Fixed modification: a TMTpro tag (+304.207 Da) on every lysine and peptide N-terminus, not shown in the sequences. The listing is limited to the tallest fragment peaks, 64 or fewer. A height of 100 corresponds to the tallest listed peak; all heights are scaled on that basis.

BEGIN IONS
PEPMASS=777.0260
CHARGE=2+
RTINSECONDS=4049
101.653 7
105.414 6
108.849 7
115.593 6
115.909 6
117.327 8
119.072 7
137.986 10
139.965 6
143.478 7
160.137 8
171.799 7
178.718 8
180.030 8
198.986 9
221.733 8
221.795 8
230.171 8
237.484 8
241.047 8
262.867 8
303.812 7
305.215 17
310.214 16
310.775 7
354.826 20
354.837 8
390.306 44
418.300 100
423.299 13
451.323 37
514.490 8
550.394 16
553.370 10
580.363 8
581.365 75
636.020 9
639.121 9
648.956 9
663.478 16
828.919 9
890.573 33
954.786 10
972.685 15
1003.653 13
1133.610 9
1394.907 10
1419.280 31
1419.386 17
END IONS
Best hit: LYPVLLVK, 98%
Precursor mass error: +8.1 ppm
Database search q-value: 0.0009
Protein's organism: Mus musculus
Order not shown by the fragments: P3-L5
Peaks accounted for: 305.215 cleaved tag; 310.214 internal PVL; 390.306 a1; 418.300 b1; 423.299 internal PVLL; 451.323 y1; 550.394 y2; 553.370 a2; 581.365 b2; 663.478 y3; 890.573 b5; 972.685 y6; 1003.653 b6

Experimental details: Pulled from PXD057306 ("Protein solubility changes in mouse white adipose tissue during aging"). The material is from Mus musculus. The study examines how protein solubility (the insoluble proteome) changes in mouse white adipose tissue with aging. Soluble and insoluble tissue fractions were labeled with 18-plex TMT, pooled into one mix, and analyzed as a series of basic pH reverse phase fractions. Sample conditions: run type: fraction series; material: white adipose tissue; fraction: basic pH reverse phase fraction 19. Proteolysis was carried out with trypsin. The fragmentation method was HCD, and the measurements were made on Q Exactive HF.